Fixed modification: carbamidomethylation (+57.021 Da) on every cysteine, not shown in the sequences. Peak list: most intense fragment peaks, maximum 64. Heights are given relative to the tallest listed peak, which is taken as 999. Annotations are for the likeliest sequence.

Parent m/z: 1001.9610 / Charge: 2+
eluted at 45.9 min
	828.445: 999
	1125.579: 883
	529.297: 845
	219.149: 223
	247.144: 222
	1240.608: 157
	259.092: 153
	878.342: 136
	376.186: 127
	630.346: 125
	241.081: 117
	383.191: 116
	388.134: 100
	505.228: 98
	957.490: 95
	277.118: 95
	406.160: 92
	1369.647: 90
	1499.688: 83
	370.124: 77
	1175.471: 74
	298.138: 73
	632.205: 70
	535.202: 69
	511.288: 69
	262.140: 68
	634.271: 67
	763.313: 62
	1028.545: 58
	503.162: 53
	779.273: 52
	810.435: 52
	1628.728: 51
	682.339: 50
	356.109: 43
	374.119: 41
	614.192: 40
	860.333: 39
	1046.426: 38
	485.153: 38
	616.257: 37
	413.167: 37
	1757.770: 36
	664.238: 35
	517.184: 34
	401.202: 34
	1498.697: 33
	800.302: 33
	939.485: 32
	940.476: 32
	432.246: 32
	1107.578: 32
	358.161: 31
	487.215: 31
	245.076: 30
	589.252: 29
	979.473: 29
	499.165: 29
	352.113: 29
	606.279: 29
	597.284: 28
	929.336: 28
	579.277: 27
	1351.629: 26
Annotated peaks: {"y2 +DK": 262.14, "y4 +GL": 432.25, "y5 +P": 529.30, "y6 +T": 630.35, "y8 +PT": 828.45, "y9 +E": 957.49, "y11 +PA": 1125.58, "y12 +D": 1240.61, "y13 +E": 1369.65, "y14 +E": 1498.70, "b2 +VF": 247.14, "b3 +E": 376.19, "b4 +E": 505.23, "b5 +E": 634.27, "b6 +E": 763.31, "b7 +D": 878.34, "b9 +PA": 1046.43, "b10 +E": 1175.47, "y5-H2O": 511.29, "y8-H2O": 810.44, "y9-H2O": 939.49, "y13-H2O": 1351.63, "b4-H2O": 487.22, "b5-H2O": 616.26, "b7-H2O": 860.33, "a2": 219.15, "a5": 606.28, "int(EE-H2O)": 241.08, "int(ED)": 245.08, "int(EE)": 259.09, "int(FE)": 277.12, "int(PAE)": 298.14, "int(EED-H2O)": 356.11, "int(EEE-H2O)": 370.12, "int(EED)": 374.12, "int(PGLD)": 383.19, "int(EEE)": 388.13, "int(FEE)": 406.16, "int(EDPA)": 413.17, "int(EEED)": 503.16, "int(FEEE)": 535.20, "int(PAEPTT)": 597.28}
Best candidate: VFEEEEDPAEPTTPGLDK [99%]
Chemical formula: C87H131N19O35
Explained intensity: 87%
Bond coverage: 12 of 17
Protein: Uncharacterized protein (SMACR_00308, A0A8S9A6X7)
Organism: Sordaria macrospora
Residues whose order the peaks leave open: V1-F2, P8-A9, P11-T12, G15-L16, D17-K18

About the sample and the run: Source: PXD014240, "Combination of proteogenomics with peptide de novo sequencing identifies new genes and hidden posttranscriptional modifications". Sample from Sordaria macrospora. Experimental condition: strain: R19027 (wild type); genotype: wild type; genome: PRJNA391581; material: mycelium; time: 7 days; medium: BMM liquid medium; method: trypsin digestion, pH 8. Digested with trypsin.